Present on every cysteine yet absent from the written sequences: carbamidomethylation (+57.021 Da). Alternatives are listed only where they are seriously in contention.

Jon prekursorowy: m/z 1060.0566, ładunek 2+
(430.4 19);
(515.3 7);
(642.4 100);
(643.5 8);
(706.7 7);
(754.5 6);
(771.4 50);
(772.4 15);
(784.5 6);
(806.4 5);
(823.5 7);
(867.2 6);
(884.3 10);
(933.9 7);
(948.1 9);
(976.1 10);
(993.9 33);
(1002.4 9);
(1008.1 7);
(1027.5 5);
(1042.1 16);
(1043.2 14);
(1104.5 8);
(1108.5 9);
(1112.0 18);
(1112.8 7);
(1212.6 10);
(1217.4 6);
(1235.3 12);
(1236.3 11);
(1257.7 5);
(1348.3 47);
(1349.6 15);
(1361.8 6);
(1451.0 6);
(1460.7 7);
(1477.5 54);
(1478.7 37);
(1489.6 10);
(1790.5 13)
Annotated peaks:
642.4 y6+
1477.5 b13+
771.4 y7+
1348.3 b12+
1478.7 b13+ isotope
430.4 y4+
772.4 y7+ isotope
1235.3 b11+
1236.3 b11+ isotope
884.3 y8+
1212.6 y12+
1104.5 b10-H2O+
643.5 y6+ isotope
1460.7 b13-NH3+
867.2 y8-NH3+
Peptide candidates: {"FLE[+14.0157]VQYLTGGLIEPDTPGR": 0.35}
Neutral mass: 2118.099 Da

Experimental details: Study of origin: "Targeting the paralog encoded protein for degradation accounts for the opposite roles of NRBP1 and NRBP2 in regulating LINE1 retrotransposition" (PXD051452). The sample analysed here came from Homo sapiens. The study asks how the paralogous pseudokinases NRBP1 and NRBP2 regulate LINE1 retrotransposition. Endogenous NRBP1/2 was immunoprecipitated from MCF-7 cells with an antibody recognising both proteins and compared with a normal rabbit IgG control, in three replicates, to define the interactome. Sample conditions: strain: MCF-7; material: cells; extract: immunoprecipitate, in-gel trypsin digest. The proteins were cleaved with trypsin. Low-resolution MS/MS; allow 0.5 m/z on fragment masses.